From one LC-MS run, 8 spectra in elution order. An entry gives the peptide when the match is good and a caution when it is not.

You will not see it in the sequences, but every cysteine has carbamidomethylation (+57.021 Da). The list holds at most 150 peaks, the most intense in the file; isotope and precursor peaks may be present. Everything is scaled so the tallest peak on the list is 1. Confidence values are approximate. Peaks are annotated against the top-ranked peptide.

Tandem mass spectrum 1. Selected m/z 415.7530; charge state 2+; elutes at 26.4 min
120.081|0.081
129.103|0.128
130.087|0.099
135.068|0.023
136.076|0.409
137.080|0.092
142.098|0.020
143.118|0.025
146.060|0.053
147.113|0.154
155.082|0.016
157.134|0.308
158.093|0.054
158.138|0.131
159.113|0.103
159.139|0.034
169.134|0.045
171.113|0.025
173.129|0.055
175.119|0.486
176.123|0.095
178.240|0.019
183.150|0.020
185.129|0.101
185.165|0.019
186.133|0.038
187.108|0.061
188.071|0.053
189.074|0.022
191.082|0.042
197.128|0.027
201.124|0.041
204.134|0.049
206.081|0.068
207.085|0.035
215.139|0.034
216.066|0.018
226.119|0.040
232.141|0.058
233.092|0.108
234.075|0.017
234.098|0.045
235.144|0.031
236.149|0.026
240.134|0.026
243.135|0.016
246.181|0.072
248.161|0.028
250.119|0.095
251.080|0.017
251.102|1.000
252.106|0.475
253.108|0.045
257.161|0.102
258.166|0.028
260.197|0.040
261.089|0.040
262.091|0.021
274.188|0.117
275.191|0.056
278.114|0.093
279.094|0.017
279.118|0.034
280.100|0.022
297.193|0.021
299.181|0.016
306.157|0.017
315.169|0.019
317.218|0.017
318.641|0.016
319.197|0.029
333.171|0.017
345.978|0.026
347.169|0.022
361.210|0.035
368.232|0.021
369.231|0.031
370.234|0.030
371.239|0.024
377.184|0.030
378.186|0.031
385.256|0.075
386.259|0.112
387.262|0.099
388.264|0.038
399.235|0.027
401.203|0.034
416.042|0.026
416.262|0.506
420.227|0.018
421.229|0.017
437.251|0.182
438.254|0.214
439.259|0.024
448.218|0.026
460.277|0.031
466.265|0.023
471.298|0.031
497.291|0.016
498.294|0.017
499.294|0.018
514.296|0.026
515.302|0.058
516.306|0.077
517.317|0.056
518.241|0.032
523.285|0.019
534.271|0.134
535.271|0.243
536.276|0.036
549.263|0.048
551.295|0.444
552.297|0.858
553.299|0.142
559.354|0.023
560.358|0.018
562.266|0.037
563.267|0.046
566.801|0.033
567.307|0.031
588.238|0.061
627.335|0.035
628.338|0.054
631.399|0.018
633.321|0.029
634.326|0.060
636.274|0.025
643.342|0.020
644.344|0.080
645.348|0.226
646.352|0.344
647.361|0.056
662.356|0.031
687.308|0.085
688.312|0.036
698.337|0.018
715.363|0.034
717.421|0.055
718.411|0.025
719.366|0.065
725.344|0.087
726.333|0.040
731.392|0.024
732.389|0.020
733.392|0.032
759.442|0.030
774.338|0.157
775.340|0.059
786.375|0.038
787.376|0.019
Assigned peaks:
mz,ion
147.113,y1
246.181,y2
361.210,y3
460.277,y4
717.421,y7
185.129,b2
129.103,y1-H2O
130.087,y1-NH3
157.134,a2
Shortlist:
* IASVVDVK [90%]

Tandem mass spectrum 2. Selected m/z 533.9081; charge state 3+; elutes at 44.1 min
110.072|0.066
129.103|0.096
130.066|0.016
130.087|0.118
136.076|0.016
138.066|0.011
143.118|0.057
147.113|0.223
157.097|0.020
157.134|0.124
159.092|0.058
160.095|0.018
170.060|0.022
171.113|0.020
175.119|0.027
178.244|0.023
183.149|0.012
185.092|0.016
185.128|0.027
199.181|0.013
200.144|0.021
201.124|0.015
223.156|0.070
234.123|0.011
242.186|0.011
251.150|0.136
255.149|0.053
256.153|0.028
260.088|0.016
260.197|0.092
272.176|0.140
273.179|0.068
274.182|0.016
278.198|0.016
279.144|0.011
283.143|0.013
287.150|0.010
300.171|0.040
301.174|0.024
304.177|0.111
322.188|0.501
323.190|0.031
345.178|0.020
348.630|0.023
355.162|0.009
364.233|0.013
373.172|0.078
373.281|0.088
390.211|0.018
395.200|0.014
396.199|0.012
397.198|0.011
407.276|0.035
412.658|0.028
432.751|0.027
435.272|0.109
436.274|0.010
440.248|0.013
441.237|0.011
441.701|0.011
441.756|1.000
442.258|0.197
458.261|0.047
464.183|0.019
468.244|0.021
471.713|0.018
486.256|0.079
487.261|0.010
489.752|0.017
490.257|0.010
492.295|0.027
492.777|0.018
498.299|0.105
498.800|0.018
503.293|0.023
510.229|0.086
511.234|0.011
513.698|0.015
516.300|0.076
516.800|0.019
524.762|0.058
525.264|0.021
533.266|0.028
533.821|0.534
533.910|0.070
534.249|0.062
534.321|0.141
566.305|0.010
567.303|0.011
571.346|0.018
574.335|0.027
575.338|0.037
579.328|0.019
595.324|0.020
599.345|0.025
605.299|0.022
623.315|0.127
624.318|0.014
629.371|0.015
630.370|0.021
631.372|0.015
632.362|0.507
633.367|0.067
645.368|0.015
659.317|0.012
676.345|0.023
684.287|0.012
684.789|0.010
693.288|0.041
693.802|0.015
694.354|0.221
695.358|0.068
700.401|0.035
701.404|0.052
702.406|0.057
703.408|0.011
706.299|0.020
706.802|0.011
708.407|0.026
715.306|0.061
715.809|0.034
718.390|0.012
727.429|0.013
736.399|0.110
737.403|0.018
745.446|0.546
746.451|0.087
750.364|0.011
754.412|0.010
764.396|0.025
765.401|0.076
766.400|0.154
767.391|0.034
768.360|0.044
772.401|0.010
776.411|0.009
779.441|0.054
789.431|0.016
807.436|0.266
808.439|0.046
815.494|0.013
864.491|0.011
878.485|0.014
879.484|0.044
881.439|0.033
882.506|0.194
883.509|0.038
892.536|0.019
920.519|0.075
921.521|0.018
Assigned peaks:
mz,ion
175.119,y1
390.211,y3
503.293,y4
574.335,y5
645.368,y6
776.411,y7
715.306,y13++
510.229,y14+++
171.113,b2
706.299,y13-H2O++
143.118,a2
533.910,p+++
534.249,p+++ M+1
706.802,y13-H2O++ M+1
715.809,y13++ M+1
Shortlist:
* AVAEATDQMAAISQR with a calcium ion in place of two protons (+37.947 Da) (unlocalised) [30%]
* something else [70%]

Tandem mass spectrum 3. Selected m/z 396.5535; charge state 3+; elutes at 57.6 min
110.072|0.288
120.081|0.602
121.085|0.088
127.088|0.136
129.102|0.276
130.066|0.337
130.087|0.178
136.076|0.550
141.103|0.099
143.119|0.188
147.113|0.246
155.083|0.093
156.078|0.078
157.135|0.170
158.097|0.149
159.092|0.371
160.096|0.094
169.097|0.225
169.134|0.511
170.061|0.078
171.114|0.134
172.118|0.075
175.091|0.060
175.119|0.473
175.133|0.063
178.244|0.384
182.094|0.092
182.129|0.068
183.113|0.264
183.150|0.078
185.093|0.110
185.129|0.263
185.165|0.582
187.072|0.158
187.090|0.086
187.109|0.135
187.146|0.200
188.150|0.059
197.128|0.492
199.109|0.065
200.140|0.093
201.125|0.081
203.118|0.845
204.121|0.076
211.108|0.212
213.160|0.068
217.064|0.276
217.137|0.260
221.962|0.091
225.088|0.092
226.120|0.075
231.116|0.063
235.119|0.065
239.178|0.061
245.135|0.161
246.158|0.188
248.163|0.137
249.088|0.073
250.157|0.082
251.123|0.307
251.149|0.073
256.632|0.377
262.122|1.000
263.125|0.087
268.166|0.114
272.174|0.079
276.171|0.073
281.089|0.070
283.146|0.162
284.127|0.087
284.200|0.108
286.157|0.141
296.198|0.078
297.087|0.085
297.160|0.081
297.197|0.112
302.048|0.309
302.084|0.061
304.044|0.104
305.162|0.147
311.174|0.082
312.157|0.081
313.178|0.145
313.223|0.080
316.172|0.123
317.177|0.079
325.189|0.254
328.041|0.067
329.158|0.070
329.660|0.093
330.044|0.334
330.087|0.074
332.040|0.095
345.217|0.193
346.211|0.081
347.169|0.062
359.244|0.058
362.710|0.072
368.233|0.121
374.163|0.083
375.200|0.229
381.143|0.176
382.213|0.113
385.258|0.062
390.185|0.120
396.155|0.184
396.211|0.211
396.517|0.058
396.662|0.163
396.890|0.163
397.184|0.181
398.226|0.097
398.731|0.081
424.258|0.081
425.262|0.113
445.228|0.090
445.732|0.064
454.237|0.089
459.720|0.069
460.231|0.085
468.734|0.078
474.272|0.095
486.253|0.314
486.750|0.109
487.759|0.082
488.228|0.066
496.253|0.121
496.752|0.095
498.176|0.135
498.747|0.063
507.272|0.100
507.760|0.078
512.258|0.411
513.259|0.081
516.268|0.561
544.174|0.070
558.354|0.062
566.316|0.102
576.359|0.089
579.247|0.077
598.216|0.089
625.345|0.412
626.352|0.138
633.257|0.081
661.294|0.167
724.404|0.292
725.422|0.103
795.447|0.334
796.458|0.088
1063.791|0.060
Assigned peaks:
mz,ion
175.119,y1
246.158,y2
375.200,y3
512.258,y4
256.632,y4++
625.345,y5
313.178,y5++
724.404,y6
362.710,y6++
795.447,y7
398.226,y7++
445.228,b4-H2O
251.123,a2
284.200,internal LAV
316.172,internal MLA
110.072,imm(H)
120.081,imm(F)
121.085,imm(F) M+1
398.731,y7++ M+1
513.259,y4 M+1
626.352,y5 M+1
Shortlist:
* FMLAVLHEAR picked at isotope +1 [99%]

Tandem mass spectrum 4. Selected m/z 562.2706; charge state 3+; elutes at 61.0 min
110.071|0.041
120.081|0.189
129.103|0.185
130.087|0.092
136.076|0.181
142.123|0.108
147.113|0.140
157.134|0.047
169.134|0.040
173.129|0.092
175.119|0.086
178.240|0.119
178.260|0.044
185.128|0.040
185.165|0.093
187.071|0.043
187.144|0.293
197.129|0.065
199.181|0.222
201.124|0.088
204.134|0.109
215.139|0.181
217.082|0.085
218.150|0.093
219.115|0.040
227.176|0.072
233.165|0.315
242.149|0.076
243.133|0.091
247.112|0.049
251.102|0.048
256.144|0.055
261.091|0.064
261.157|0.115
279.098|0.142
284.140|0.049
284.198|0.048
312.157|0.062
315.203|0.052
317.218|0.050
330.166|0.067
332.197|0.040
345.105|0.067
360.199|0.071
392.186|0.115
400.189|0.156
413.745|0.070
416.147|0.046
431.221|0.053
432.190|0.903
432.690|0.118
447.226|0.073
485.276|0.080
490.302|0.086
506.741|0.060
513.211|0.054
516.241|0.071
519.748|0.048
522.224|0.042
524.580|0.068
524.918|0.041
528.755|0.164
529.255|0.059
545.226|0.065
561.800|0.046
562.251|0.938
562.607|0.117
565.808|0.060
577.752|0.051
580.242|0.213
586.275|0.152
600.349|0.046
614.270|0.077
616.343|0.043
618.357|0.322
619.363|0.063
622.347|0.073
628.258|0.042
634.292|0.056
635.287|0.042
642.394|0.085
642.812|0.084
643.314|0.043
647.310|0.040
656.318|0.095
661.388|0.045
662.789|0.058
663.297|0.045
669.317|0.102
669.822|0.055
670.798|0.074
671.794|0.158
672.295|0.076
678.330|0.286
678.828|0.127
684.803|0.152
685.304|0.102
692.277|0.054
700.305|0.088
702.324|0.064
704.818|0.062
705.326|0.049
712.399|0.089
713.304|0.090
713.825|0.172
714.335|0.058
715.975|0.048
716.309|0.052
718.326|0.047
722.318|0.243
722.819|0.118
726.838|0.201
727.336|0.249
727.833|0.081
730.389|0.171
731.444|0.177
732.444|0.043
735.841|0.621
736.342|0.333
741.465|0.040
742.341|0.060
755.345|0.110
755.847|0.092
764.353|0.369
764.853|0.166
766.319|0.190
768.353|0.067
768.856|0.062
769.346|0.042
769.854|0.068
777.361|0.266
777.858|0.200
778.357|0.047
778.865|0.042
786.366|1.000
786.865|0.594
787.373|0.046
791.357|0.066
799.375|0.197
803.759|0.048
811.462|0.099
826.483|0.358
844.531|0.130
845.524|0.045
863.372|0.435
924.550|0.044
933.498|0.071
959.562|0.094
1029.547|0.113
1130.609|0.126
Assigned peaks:
mz,ion
147.113,y1
204.134,y2
317.218,y3
661.388,y7
586.275,y12++
642.812,y13++
678.330,y14++
735.841,y15++
786.366,y16++
524.580,y16+++
215.139,b2
330.166,b3
129.103,y1-H2O
130.087,y1-NH3
577.752,y12-NH3++
634.292,y13-NH3++
669.317,y14-H2O++
726.838,y15-H2O++
727.336,y15-NH3++
777.361,y16-H2O++
197.129,b2-H2O
312.157,b3-H2O
187.144,a2
242.149,internal AIG
524.918,y16+++ M+1
643.314,y13++ M+1
669.822,y14-H2O++ M+1
678.828,y14++ M+1
727.833,y15-NH3++ M+1
736.342,y15++ M+1
777.858,y16-H2O++ M+1
778.357,y16-H2O++ M+2
778.865,y16-H2O++ M+3
786.865,y16++ M+1
787.373,y16++ M+2
Shortlist:
* ITDALDSVGNTTAAIGK, carrying a calcium ion in place of two protons (+37.947 Da) at an undetermined site [90%]

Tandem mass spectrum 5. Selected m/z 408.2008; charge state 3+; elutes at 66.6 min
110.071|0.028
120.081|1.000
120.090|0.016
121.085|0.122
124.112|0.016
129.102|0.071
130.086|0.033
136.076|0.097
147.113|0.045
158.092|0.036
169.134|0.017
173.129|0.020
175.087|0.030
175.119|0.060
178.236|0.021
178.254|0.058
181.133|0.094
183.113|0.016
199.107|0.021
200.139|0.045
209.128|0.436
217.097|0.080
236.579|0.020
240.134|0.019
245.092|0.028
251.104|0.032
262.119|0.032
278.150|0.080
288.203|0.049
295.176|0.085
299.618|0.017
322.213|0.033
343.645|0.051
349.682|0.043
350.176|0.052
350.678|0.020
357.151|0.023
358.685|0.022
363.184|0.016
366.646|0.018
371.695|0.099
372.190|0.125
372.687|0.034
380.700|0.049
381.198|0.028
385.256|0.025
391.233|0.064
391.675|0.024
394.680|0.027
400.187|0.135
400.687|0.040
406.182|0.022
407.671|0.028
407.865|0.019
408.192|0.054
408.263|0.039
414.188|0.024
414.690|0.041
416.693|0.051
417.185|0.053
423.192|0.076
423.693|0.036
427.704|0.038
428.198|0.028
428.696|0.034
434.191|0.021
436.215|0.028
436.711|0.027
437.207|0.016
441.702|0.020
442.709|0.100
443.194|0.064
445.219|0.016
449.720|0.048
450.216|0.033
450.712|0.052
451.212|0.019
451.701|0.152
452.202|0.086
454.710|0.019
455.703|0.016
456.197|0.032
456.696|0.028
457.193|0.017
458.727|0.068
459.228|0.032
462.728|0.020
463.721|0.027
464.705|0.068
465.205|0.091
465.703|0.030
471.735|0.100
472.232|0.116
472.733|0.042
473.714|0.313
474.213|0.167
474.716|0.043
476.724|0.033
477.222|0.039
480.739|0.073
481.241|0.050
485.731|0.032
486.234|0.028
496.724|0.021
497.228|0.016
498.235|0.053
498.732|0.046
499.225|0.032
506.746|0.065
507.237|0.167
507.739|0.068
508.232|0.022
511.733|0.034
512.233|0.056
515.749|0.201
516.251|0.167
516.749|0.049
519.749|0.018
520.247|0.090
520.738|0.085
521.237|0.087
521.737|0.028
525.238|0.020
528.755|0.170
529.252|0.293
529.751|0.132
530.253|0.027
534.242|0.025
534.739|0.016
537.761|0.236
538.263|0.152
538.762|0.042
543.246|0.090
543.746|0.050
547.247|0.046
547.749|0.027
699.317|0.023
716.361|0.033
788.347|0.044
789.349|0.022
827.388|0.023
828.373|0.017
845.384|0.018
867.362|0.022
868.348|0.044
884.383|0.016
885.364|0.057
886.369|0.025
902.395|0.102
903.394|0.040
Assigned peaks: no assignments
Shortlist: no peptide assigned

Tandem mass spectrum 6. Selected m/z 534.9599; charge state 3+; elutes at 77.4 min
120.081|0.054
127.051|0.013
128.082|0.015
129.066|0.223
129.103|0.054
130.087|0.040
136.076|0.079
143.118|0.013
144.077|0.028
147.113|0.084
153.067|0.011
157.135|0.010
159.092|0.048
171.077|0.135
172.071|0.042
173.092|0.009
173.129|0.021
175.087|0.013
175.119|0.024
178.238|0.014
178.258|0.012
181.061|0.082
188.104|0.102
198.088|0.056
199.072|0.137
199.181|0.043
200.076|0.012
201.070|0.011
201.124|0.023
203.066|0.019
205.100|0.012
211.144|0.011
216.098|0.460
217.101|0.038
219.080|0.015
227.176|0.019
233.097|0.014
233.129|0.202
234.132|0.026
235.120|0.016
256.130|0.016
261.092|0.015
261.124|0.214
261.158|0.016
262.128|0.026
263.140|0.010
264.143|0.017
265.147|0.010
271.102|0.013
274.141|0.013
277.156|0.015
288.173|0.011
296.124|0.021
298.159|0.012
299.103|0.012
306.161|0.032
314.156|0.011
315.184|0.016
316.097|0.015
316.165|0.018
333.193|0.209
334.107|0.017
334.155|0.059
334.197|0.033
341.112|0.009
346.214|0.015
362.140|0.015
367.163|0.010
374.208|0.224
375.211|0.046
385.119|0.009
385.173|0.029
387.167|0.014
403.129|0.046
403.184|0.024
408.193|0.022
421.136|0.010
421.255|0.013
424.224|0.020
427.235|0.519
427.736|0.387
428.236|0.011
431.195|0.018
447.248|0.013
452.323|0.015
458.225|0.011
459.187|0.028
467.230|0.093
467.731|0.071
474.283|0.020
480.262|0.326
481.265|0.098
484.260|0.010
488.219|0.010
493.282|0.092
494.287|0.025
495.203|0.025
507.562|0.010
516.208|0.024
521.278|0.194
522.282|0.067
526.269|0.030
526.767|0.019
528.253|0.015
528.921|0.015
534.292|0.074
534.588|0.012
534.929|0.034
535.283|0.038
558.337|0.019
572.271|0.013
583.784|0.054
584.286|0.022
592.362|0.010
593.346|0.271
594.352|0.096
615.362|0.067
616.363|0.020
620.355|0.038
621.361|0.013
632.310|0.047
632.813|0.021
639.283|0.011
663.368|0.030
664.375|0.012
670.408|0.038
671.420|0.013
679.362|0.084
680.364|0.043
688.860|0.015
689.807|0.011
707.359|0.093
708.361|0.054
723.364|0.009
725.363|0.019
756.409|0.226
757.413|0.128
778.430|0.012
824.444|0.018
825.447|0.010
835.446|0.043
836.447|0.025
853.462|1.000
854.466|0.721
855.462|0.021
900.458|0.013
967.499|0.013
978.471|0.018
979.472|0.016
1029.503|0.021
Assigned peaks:
mz,ion
175.119,y1
474.283,y3
670.408,y5
900.458,y7
1029.503,y8
583.784,y9++
632.310,y10++
227.176,b2
199.181,a2
159.092,imm(W)
584.286,y9++ M+1
632.813,y10++ M+1
Shortlist:
* LLLPHEDDPVIWR [90%]

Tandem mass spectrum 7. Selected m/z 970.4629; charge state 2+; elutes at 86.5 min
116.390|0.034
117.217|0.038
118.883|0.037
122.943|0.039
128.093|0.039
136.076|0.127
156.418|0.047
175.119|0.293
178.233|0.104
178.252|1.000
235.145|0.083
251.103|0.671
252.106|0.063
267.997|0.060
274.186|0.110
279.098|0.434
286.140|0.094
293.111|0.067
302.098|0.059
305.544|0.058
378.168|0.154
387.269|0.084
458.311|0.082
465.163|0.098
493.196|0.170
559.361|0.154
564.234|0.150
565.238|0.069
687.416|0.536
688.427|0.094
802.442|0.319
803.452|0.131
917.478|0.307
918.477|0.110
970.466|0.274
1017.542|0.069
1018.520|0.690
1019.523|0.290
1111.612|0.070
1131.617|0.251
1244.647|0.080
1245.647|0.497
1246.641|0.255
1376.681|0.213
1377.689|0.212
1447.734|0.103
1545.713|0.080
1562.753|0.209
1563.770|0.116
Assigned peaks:
mz,ion
175.119,y1
274.186,y2
387.269,y3
458.311,y4
559.361,y5
687.416,y6
802.442,y7
917.478,y8
1018.520,y9
1131.617,y10
1245.647,y11
1376.681,y12
1447.734,y13
1562.753,y14
279.098,b2
378.168,b3
493.196,b4
564.234,b5
1545.713,y14-NH3
251.103,a2
970.466,p++
286.140,internal VDA
136.076,imm(Y)
252.106,a2 M+1
565.238,b5 M+1
803.452,y7 M+1
918.477,y8 M+1
1019.523,y9 M+1
1246.641,y11 M+1
1377.689,y12 M+1
Shortlist:
* DYVDAMNLTDN[+0.9840]QTAIVR [95%]

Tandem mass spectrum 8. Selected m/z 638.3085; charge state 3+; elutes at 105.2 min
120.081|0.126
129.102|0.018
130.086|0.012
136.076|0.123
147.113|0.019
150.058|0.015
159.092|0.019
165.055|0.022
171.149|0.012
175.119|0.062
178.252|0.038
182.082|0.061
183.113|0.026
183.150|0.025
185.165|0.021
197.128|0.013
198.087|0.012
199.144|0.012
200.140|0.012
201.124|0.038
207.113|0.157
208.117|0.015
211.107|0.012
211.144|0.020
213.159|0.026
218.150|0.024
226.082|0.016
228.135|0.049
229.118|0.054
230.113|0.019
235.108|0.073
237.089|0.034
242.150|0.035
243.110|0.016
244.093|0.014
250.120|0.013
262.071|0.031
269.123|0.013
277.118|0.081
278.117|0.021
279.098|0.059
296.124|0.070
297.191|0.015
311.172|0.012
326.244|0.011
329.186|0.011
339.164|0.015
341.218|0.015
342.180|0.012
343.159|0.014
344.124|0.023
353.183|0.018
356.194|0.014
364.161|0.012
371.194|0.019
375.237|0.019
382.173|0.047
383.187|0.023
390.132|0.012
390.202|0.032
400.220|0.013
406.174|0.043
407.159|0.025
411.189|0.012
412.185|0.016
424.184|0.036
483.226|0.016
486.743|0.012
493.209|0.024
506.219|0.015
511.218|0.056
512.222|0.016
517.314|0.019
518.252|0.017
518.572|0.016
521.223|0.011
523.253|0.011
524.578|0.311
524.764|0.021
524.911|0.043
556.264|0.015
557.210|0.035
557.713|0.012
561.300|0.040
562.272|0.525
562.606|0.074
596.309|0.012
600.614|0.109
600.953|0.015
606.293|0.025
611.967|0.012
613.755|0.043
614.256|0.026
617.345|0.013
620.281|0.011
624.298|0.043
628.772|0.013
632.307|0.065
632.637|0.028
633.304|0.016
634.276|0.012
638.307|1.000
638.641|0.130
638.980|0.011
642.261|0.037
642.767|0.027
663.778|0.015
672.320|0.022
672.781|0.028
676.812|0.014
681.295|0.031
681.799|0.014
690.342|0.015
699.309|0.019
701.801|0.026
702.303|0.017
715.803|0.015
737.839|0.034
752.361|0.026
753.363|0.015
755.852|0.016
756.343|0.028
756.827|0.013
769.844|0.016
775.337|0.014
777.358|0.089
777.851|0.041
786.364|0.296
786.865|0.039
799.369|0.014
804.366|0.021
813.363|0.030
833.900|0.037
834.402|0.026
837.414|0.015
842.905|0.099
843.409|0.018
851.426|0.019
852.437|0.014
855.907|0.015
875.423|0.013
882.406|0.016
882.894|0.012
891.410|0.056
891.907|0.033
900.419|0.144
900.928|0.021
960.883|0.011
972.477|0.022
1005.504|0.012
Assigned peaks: no assignments
Shortlist: unknown

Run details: In terms of species, the sample is from Moorella thermoacetica ATCC 39073. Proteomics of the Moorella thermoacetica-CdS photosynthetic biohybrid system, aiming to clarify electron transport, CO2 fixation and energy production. Recorded for this sample: strain: ATCC 39073. Proteins were subjected to digestion with trypsin. Spectra were acquired by HCD fragmentation; the instrument was Orbitrap Fusion Lumos.